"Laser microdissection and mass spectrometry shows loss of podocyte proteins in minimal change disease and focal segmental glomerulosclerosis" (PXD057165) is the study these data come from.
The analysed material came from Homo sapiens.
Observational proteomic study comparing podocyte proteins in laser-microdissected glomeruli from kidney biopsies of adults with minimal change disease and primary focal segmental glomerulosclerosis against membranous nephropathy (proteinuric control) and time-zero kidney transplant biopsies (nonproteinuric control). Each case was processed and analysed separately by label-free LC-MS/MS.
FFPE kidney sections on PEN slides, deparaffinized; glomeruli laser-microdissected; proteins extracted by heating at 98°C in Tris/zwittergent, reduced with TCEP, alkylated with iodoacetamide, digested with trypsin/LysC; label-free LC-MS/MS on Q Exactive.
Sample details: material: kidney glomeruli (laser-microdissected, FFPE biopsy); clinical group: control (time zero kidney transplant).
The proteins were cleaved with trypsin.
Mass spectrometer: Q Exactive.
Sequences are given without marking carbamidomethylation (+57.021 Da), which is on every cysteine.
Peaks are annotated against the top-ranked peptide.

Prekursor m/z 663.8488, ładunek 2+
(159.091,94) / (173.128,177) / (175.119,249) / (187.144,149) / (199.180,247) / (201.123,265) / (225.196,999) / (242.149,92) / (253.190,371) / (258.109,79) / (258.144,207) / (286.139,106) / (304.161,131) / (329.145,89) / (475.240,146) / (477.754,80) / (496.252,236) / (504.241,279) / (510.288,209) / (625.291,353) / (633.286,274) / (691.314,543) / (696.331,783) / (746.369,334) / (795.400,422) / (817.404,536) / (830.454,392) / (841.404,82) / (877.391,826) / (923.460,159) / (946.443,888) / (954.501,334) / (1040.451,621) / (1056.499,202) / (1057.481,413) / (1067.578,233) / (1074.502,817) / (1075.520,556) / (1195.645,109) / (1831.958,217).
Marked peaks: 175.12 y1; 225.20 a2; 242.15 int LQ; 253.19 b2; 258.11 int QE; 304.16 y2; 329.15 int QEA; 504.24 y4; 510.29 b4; 633.29 y5; 746.37 y6; 817.40 y7; 946.44 y8; 1056.50 y9-H2O; 1057.48 y9-NH3; 1074.50 y9
Likeliest peptide: [+26.0157]-LLQEALEAEER (fair, 70%)